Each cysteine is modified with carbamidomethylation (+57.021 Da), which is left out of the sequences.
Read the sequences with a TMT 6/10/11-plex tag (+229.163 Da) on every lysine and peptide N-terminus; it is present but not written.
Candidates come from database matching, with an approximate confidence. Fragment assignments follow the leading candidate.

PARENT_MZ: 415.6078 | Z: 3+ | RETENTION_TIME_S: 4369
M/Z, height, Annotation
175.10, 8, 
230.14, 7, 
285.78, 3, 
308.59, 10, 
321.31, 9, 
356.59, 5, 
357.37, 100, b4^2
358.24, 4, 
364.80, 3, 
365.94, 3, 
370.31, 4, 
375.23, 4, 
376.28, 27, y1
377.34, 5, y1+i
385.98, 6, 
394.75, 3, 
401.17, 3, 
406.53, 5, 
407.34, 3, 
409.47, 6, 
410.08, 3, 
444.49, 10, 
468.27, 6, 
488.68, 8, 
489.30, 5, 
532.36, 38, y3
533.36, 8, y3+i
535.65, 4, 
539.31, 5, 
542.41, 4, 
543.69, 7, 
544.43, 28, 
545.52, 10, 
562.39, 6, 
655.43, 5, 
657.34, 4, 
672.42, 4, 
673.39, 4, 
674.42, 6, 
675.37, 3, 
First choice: RVLDGVK
Reliability: 75%
Next best: none close
Measured neutral mass: 1243.802 Da

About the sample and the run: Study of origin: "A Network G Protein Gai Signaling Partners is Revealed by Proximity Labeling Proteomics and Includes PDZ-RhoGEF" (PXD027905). This sample is of Homo sapiens origin. The digestion used trypsin. Spectra were recorded on Orbitrap Fusion using CID fragmentation. The fragment scans are low resolution (about ±0.5 m/z).